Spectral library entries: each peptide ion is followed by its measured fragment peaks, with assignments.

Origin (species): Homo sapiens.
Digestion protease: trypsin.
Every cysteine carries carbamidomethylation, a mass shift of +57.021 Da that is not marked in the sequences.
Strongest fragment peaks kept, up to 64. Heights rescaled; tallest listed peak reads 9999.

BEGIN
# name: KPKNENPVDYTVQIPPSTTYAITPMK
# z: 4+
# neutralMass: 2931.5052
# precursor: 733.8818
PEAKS
[201.1240, 917][int. TV] [226.1552, 473][b2] [228.1337, 882][int. VQ] [251.1027, 413]
[265.1175, 381][int. YT] [275.2079, 430] [278.1533, 383][y2] [282.1454, 499][int. PPS]
[312.1556, 1100][int. PVD] [329.1826, 569][int. TVQ] [338.1822, 821] [362.1349, 402]
[365.1827, 539] [375.2057, 3088][y3] [440.2571, 506] [466.2307, 446]
[476.2542, 1235][y4] [511.7658, 513][b9 2+] [584.3369, 757] [589.3401, 673][y5]
[592.3182, 541] [592.5677, 520] [593.3004, 927][b10 2+] [605.3083, 814][y11 2+]
[634.8170, 2352][b11-H2O 2+] [643.8234, 1948][b11 2+] [653.8383, 9999][y12 2+] [660.3806, 1306][y6]
[684.3476, 1367][b12-H2O 2+] [693.3564, 1752][b12 2+] [711.3769, 633][b6] [718.3400, 565]
[730.3914, 421] [748.3766, 387][b13-H2O 2+] [748.8782, 568][b13-NH3 2+] [757.3835, 2844][b13 2+]
[774.0686, 497] [774.4120, 940][y14 2+] [800.4281, 417] [805.4239, 396][y7-H2O]
[813.9302, 1510][b14 2+] [823.4394, 1115][y7] [831.4258, 977] [849.9556, 365]
[899.1185, 417] [907.4871, 647][b8] [914.4539, 608] [924.4771, 449][y8]
[932.4704, 958] [935.0034, 373] [935.5073, 608] [999.5331, 423]
[1022.5381, 877][b9] [1023.5232, 602] [1025.5288, 379][y9] [1088.4454, 378]
[1089.4468, 449] [1112.5588, 652][y10] [1209.6160, 2585][y11] [1270.6361, 412][b23-H2O 2+]
[1288.6489, 536][y12-H2O] [1306.6705, 3640][y12] [1385.6917, 499][b12] [1626.8436, 432][b14]
END
Estimated confidence: high

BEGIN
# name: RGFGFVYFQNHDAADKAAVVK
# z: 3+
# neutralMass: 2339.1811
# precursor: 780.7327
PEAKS
[175.1185, 3080] [177.1017, 3095] [178.0530, 2106] [205.0972, 3304]
[210.0252, 6718] [216.1337, 1942] [216.2993, 9999] [216.3262, 6024]
[232.1407, 5351] [237.1225, 2644] [240.1337, 1954] [246.1801, 9669][y2]
[253.0935, 2785] [262.1188, 3545][int. GFG] [345.2500, 2523][y3] [562.8047, 1953][y11 2+]
[604.2839, 2472] [615.4179, 4077][y6] [620.3315, 2242] [664.3571, 4762][b6]
[666.3240, 3406] [690.0092, 6799] [717.3471, 3691] [722.6974, 2358]
[726.3129, 2546][b12-NH3 2+] [732.3497, 2881] [734.8392, 4449][b12 2+] [735.3433, 6109][b12 2+ isotope]
[742.3707, 2354] [753.3793, 2369] [770.3534, 3645][b13 2+] [775.0551, 9457][precursor-NH3 3+]
[776.0485, 3778] [776.8663, 4762] [800.7087, 2371] [801.4768, 2432][y8]
[805.8790, 2559][b14 2+] [806.3763, 3103][b14 2+ isotope] [827.4145, 6807][b7] [830.5443, 2661]
[833.0630, 3719] [843.5530, 3080] [843.7212, 2923] [863.3926, 7391][b15 2+]
[868.7426, 3238] [871.8921, 2589] [873.5194, 2910] [879.4122, 4932]
[927.4222, 2426][b16 2+] [951.4764, 2121] [953.9529, 2290][b17-H2O 2+] [954.9492, 3268]
[968.4631, 2242] [974.4763, 5833][b8] [987.5383, 4240][y10] [990.4600, 3016]
[998.4659, 3801][b18 2+] [998.9804, 2792] [1026.4761, 4669] [1048.0116, 3247][b19 2+]
[1048.5015, 4707] [1102.5376, 3249][b9] [1121.5240, 2305] [1216.5752, 6663][b10]
END
Estimated confidence: high

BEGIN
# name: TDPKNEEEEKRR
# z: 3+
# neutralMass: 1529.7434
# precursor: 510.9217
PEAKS
[115.0215, 477] [115.0866, 211] [122.0813, 274] [127.0507, 235]
[129.0662, 1306] [129.1025, 5307] [130.0865, 197] [145.0606, 248]
[145.0973, 752] [147.1131, 199] [157.1087, 270][y1-H2O] [160.0427, 795]
[171.0765, 2727] [173.0562, 449] [175.1189, 1670][y1] [189.0870, 3115][a2]
[199.0710, 216][b2-H2O] [205.9155, 442] [210.0251, 624] [216.8041, 399]
[216.8303, 737] [217.0819, 3095][b2] [226.1548, 1936][int. PK] [230.1612, 1465][y3 2+]
[239.1051, 211] [240.1101, 223] [241.1041, 285] [251.0519, 427]
[252.0359, 731] [269.0623, 496] [294.6829, 585][y4 2+] [358.9149, 390]
[359.2029, 696][y5 2+] [366.1945, 361] [375.1978, 1683] [406.5472, 234][y9 3+]
[423.7242, 815][y6 2+] [433.2233, 433] [438.8968, 8983][y10 3+] [447.9023, 270]
[459.3162, 273][y3] [469.2408, 235][int. PKNE] [488.2455, 607][y7 2+] [536.7536, 723][y8-NH3 2+]
[545.2681, 5922][y8 2+] [546.7808, 219] [570.7900, 293] [571.2748, 205]
[588.3543, 239][y4] [598.2865, 218][int. PKNEE] [599.7857, 620] [600.3013, 388]
[600.8029, 525][y9-NH3 2+] [609.3155, 3991][y9 2+] [614.7963, 382] [648.8314, 221][y10-H2O 2+]
[649.3281, 895][y10-NH3 2+] [657.8418, 9999][y10 2+] [711.3721, 242] [727.3321, 204]
[856.3655, 405] [857.3964, 194] [1072.4863, 205] [1158.5780, 209]
END
Estimated confidence: high

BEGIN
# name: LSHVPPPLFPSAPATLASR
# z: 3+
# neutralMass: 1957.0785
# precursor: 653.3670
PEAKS
[136.0754, 1086] [157.0966, 871][int. PS-CO] [167.0816, 1832][int. PS-H2O] [169.0969, 405][int. AP]
[175.1185, 579][y1] [177.1024, 509] [183.1498, 515][int. PL-CO] [185.0921, 1441][int. PS]
[187.1448, 365][int. TL-CO] [193.0972, 454] [210.0243, 376] [211.1443, 506][int. PL]
[212.0404, 525] [215.1398, 345][int. TL] [216.2422, 1234] [216.2684, 556]
[232.1395, 466] [238.1177, 2639][int. PSA-H2O] [245.1283, 460][y2-NH3] [256.1295, 1432][int. PSA]
[267.1089, 881] [308.1982, 382][int. PPL] [314.1500, 393] [316.1824, 1865][b6 2+]
[333.1889, 365][y3] [338.1801, 1203][b3] [350.7102, 509] [355.0691, 814]
[358.2083, 2128][y7 2+] [364.7077, 1879][b7 2+] [377.2565, 634] [393.7287, 499][y8 2+]
[405.2530, 4292] [409.2555, 457][a4] [429.2474, 678][y4-NH3] [437.2505, 1343][b4]
[446.2657, 766][y4] [455.2661, 501][int. PPLF] [485.7693, 3836][y10 2+] [524.3231, 1365]
[534.3043, 602][b5] [547.3211, 776][y5] [552.3176, 3981][int. PPPLF] [559.3071, 625][y11 2+]
[584.2876, 445] [618.3567, 832][y6] [625.3462, 822] [631.3560, 757][b6]
[635.3521, 1805] [636.3372, 693] [682.3163, 521] [715.4096, 9999][y7]
[786.4494, 2139][y8] [787.7311, 380] [841.4924, 2357][b8] [873.4802, 3177][y9]
[883.4671, 458] [889.4964, 622] [952.5207, 700][y10-H2O] [960.5583, 597]
[970.5303, 8019][y10] [988.5571, 2268][b9] [1073.5725, 347] [1117.6055, 456][y11]
END
Estimated confidence: high